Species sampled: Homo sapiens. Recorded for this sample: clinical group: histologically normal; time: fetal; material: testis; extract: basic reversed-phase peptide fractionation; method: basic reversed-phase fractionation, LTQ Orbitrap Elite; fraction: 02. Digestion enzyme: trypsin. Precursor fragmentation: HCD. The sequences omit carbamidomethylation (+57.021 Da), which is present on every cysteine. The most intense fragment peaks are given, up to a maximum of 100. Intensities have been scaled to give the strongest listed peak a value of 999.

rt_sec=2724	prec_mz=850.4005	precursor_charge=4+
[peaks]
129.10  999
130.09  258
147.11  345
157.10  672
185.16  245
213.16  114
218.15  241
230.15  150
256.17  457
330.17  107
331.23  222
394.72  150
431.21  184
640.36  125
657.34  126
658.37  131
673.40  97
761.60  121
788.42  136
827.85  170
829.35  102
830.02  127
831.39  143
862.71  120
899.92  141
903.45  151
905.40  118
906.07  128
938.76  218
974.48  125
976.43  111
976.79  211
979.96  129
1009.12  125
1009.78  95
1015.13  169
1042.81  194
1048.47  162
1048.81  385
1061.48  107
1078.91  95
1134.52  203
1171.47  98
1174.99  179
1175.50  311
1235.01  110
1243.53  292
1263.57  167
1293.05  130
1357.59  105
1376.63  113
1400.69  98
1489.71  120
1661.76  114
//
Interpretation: (+43.01)-LVTDLTKVHTECCHGDLLECADDRADLAK
Posterior probability: 99%
Formula: C139H228N42O51S3 | Calculated mass: 3397.5701 Da | Precursor error: +0.8 ppm | Bond coverage: 20 of 28 | Protein match: Albumin (ALB, P02768) | Residues: 258-286 | Residues the ladder does not order: T3-D4, T6-K7, T10-C13, G15-D16, R24-D26
Ions assigned: a1 129.10, y1-NH3 130.09, y1 147.11, b1 157.10, y2 218.15, int(TK) 230.15, b2 256.17, int(TDL) 330.17, y3 331.23, y7^2 394.72, int(TDLT) 431.21, y6 673.40, y7 788.42, y21^3 829.35, y15^2 831.39, y16^2 899.92, y8 903.45, y24^3 938.76, y9 974.48, y25^3 976.43, y27^3 1048.47, y27^3+i 1048.81, y10 1134.52, y20^2 1174.99, y21-NH3^2 1235.01, y21^2 1243.53, y11 1263.57, y22^2 1293.05, y12 1376.63, y13 1489.71, y15 1661.76